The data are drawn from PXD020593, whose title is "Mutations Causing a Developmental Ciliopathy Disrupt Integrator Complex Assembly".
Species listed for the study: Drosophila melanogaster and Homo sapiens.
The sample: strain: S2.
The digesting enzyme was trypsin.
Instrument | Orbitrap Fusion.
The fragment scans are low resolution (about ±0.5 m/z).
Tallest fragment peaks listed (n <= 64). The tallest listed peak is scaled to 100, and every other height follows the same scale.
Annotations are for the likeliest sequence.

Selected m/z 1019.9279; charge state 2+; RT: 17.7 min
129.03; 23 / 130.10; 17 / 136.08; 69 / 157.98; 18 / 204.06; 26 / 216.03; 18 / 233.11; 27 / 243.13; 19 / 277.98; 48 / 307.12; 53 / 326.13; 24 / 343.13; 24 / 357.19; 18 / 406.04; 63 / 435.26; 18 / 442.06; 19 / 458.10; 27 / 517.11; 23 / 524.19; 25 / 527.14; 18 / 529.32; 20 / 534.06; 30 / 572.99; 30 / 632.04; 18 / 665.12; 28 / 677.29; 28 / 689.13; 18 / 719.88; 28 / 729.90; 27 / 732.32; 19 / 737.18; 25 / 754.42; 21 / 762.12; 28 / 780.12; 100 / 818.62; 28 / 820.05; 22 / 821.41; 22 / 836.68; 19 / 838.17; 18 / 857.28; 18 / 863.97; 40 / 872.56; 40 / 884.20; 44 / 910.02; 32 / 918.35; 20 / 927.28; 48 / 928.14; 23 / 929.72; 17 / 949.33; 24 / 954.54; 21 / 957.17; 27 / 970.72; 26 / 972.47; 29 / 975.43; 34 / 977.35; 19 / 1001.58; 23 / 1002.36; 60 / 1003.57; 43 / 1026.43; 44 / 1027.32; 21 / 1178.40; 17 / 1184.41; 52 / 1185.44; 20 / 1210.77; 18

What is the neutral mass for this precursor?
Subtract 1.00728 from the m/z and multiply the result by 2: 2037.841 Da.

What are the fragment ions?
307.12 y2 +C[Carbamidomethyl]K, 665.12 y5 +ETQ, 780.12 y6 +D, 927.28 y7 +F, 1026.43 y8 +V, 1184.41 y10 +GT, 277.98 b2 +YN, 406.04 b3 +Q, 129.03 y1-H2O, 737.18 b6-NH3, 838.17 b7-NH3, 928.14 y7 isotope, 1027.32 y8 isotope, 1185.44 y10 isotope

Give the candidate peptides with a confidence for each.
YNQSC[Carbamidomethyl]TTGTVFDETQC[Carbamidomethyl]K
Reliability: 99%

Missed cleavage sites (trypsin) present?
Missed cleavages: none.